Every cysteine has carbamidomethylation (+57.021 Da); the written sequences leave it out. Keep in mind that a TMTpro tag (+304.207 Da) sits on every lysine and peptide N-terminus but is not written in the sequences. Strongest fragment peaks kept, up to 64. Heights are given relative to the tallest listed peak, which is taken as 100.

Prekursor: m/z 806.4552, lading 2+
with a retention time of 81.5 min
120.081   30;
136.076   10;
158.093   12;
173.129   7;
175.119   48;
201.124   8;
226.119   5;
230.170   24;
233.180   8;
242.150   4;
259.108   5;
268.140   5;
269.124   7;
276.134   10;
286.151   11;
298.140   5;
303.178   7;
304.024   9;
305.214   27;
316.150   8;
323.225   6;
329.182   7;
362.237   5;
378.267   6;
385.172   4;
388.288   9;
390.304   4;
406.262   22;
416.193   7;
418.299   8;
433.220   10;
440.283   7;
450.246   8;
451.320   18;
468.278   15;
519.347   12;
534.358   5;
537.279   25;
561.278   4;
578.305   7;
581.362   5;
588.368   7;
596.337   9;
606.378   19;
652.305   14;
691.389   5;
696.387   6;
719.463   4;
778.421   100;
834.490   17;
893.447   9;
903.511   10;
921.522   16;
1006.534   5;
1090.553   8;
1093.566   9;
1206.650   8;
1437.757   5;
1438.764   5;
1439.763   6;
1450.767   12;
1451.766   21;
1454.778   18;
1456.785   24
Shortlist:
  TLSIDSIQFQR	99%
Modified residues: only the fixed ones | Monoisotopic mass: 1610.8953 Da | Mass error: +0.4 ppm | Bonds covered: 10 of 10 | Protein match: Carnitine O-palmitoyltransferase 2, mitochondrial (Cpt2, P18886) | Position in protein: 440-450
Fragment assignments:
120.081 immonium F
158.093 y1-NH3
173.129 internal LS-CO
175.119 y1
201.124 internal LS
242.150 internal IQ
276.134 internal QF
286.151 y2-NH3
298.140 internal SID-H2O
303.178 y2
305.214 whole tag
316.150 internal SID
329.182 internal SIQ
378.267 a1
406.262 b1
433.220 y3-NH3
450.246 y3
519.347 b2
561.278 y4-NH3
578.305 y4
588.368 b3-H2O
606.378 b3
691.389 y5
719.463 b4
778.421 y6
834.490 b5
893.447 y7
903.511 b6-H2O
921.522 b6
1006.534 y8
1093.566 y9
1206.650 y10

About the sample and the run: Sample origin: Rattus norvegicus. Experimental condition: strain: Wistar (RjHan:WI), male; material: liver; fraction: 2. Digestion: trypsin. The mass spectrometer used was Q Exactive HF, with HCD as the fragmentation method.